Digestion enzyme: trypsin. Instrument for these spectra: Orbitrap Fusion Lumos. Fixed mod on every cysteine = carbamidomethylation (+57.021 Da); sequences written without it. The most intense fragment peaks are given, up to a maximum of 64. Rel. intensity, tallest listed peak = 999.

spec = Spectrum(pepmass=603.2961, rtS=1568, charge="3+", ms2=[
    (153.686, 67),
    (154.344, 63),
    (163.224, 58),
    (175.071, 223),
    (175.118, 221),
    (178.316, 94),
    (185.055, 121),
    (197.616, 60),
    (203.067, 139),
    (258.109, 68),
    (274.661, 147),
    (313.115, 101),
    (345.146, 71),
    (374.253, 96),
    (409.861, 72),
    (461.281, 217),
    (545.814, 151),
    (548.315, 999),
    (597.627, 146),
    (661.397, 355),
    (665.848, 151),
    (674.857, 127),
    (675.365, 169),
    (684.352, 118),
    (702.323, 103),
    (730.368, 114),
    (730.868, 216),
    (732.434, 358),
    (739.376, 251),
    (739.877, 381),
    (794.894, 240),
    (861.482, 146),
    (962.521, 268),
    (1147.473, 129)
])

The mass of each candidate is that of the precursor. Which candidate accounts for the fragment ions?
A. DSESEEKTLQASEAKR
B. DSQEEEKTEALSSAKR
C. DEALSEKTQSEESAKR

Chosen: B (DSQEEEKTEALSSAKR). The counts of b and y ions that match are 3 for A, 14 for B and 3 for C.

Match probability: 99%
Annotation: {"a2": 175.071, "y1": 175.118, "b2-H2O": 185.055, "b2": 203.067, "internal QE": 258.109, "y5(2+)": 274.661, "b3-H2O": 313.115, "y3": 374.253, "y4": 461.281, "y10(2+)": 545.814, "y5": 548.315, "y6": 661.397, "y12-H2O(2+)": 665.848, "y12(2+)": 674.857, "y12(2+)+i": 675.365, "y13-H2O(2+)": 730.368, "y13-NH3(2+)": 730.868, "y7": 732.434, "y13(2+)": 739.376, "y13(2+)+i": 739.877, "y14-NH3(2+)": 794.894, "y8": 861.482, "y9": 962.521, "b10": 1147.473}